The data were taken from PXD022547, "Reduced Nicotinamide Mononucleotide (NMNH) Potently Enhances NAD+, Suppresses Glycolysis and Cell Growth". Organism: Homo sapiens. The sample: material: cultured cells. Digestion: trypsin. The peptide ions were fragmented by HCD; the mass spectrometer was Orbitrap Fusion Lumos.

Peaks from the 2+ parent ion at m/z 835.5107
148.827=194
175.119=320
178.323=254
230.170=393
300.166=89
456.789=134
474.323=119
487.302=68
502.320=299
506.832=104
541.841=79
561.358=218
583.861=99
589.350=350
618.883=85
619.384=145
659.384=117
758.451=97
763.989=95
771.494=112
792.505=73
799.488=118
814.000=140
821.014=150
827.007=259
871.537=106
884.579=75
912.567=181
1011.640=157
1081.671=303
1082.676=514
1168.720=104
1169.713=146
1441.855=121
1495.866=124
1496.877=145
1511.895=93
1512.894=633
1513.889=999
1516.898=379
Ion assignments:
mz,ion
175.119,y1 +R
487.302,y5
659.384,y7 +AT
758.451,y8 +V
871.537,y9 +L
1081.671,y11 +PI
502.320,b3 +SGK[+229.1629]
589.350,b4 +S
799.488,b6 +PI
912.567,b7 +L
456.789,b7(2+)
1011.640,b8 +V
1082.676,b9 +A
541.841,b9(2+)
300.166,y3-NH3
618.883,b11-H2O(2+)
474.323,a3
561.358,a4
771.494,a6
884.579,a7
827.007,precursor-NH3(2+)
230.170,tag ion
First choice: SGK[+229.1629]SPILVATAVAAR (near certain)
Modified residues: a TMT 6/10/11-plex tag on K3
Molecular formula: C71[13C]4H133N20[15N]O21
Calculated mass: 1669.0089 Da
Mass error: -1.3 ppm
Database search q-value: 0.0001
Observed mass: 1669.007 Da